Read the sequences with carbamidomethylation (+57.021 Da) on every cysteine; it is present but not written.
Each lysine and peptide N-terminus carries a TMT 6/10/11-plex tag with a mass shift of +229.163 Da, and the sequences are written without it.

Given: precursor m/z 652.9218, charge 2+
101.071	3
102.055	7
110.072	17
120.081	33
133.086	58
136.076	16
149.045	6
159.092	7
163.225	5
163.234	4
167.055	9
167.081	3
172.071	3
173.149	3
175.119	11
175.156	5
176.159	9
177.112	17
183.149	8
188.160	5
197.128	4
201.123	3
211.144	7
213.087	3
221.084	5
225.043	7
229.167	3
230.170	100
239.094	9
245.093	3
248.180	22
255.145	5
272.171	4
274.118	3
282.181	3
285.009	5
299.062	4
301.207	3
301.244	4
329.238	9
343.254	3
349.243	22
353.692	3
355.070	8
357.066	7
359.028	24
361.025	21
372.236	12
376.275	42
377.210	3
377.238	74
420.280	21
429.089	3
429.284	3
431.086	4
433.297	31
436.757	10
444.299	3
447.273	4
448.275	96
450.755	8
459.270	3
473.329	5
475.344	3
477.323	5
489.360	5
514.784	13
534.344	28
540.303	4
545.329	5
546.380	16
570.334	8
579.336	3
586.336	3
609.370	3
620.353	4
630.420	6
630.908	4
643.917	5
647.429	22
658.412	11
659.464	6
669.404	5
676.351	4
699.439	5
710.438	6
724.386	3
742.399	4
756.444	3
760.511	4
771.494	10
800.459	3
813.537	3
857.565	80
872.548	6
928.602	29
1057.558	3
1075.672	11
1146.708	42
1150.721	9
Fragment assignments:
120.081 → immonium F
183.149 → internal PI-CO
211.144 → internal PI
230.170 → tag ion
282.181 → internal API
349.243 → a1
376.275 → y1
377.238 → b1
420.280 → a2
429.284 → y6²⁺
433.297 → y2
448.275 → b2
534.344 → y3
545.329 → b3
630.420 → a4
643.917 → parent-H2O²⁺
647.429 → y4
658.412 → b4
760.511 → y5
771.494 → b5
857.565 → y6
872.548 → b6
928.602 → y7
Match: FAPILTGK
Certainty: 0.99
PTMs: only the fixed ones | Molecular formula: C57[13C]8H107N11[15N]2O14 | Measured neutral mass: 1303.829 Da

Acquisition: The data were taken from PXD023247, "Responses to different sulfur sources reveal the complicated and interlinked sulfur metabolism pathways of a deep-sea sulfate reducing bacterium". The sample material stems from Oceanidesulfovibrio marinus. Recorded for this sample: run type: fraction series; strain: CS1; material: cells. Protease: trypsin. Mass spectrometer: Q Exactive Plus. Fragmentation method: HCD.